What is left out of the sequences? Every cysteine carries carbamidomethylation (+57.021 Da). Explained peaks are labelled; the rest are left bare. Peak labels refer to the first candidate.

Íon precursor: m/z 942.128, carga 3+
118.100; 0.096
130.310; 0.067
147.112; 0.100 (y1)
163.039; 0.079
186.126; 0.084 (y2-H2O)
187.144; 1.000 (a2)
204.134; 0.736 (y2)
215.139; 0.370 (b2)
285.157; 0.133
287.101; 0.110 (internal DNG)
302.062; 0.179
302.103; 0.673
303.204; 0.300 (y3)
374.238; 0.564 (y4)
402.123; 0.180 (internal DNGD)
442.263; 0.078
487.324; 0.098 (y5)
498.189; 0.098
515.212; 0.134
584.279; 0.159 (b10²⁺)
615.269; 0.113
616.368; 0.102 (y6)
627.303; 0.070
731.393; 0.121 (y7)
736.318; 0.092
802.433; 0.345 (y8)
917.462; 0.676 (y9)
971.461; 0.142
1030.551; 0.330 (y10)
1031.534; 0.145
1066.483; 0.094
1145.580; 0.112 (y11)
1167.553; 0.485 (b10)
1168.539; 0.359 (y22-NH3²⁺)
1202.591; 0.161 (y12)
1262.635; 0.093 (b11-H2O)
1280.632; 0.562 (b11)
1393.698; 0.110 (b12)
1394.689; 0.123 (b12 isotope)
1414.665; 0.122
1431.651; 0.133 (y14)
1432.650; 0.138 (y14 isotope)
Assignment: TIEQMLNHAEIIDNGDIDADEIAVGK
How sure: high
PTMs: none
Chemical formula: C119H194N32O45S
Calculated mass: 2823.3597 Da
Bond coverage: 16 of 25
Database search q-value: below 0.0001
Observed mass: 2823.362 Da
Order not shown by the fragments: T1-I2, E3-E10, D13-N14

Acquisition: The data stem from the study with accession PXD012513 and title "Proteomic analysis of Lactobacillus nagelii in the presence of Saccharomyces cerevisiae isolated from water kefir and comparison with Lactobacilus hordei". Experimental condition: organism: Liquorilactobacillus hordei; strain: TMW 1.1822; material: whole culture cells; treatment: none (single culture); time: 10 hour; medium: water kefir medium. Cleavage enzyme: trypsin. The measurements used Q Exactive HF as the mass spectrometer and HCD for fragmentation.